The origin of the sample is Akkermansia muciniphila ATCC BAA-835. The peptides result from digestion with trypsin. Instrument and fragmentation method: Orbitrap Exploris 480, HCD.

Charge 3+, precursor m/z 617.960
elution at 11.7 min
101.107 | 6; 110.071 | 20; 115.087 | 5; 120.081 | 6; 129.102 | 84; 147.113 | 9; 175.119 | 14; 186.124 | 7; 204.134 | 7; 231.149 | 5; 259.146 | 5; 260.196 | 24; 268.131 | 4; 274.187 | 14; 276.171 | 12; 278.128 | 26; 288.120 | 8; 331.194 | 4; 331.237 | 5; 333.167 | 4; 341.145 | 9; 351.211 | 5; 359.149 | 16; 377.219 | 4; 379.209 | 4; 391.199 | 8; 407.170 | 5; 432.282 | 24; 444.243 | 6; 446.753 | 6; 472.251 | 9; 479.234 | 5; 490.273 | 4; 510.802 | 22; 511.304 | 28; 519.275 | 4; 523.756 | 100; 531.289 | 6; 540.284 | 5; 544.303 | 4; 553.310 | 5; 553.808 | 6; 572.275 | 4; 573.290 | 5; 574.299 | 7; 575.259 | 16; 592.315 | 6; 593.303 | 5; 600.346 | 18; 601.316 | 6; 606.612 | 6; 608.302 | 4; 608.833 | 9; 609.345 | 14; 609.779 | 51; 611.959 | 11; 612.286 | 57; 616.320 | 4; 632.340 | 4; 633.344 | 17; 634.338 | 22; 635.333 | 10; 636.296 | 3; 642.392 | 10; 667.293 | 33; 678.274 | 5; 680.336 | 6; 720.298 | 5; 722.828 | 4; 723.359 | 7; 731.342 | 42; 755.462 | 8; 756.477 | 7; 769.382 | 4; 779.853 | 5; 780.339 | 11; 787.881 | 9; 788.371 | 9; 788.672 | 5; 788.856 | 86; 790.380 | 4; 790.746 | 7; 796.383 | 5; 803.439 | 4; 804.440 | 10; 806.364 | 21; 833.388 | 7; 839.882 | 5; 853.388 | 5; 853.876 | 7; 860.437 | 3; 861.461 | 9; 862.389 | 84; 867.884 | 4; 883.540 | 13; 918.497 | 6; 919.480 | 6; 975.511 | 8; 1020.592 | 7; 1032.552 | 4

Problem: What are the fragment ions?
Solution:
101.107 a1
120.081 Imm-F
175.119 y1
259.146 b2-NH3
276.171 b2
278.128 y2
391.199 b3
407.170 y3
523.756 y9 2+
575.259 y15 3+
609.779 y11 2+
611.959 precursor-H2O 3+
612.286 precursor-NH3 3+
667.293 y12 2+
720.298 y6
722.828 y13-NH3 2+
723.359 b13 2+
731.342 y13 2+
779.853 y14-H2O 2+
780.339 y14-NH3 2+
787.881 b14 2+
788.856 y14 2+
806.364 b7
833.388 y7
853.388 y15-H2O 2+
853.876 y15-NH3 2+
862.389 y15 2+

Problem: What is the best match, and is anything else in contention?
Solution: KFDKDGDGRLSPEECR
Assignment confidence: 99%
Apparently also in the isolation window: NVHQIPRLEK, 2+, precursor 617.36. Ions: y1 147.113, b4 479.234, y5 642.392, y7 883.540, y8 1020.592